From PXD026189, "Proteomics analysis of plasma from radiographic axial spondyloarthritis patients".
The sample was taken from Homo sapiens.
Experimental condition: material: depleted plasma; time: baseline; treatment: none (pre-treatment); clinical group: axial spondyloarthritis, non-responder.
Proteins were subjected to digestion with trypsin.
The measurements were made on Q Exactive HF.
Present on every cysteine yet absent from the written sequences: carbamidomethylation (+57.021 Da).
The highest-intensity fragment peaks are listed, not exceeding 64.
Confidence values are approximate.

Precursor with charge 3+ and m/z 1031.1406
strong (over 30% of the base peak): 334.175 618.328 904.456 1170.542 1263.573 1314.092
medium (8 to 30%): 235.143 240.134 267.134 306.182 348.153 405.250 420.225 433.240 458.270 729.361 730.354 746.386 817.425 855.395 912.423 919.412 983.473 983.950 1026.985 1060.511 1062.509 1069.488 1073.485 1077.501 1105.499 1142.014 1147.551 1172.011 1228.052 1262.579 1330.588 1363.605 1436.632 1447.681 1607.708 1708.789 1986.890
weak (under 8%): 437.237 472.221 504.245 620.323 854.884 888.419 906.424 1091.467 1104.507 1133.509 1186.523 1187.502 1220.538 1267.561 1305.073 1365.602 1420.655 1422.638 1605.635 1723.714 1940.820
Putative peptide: no reliable match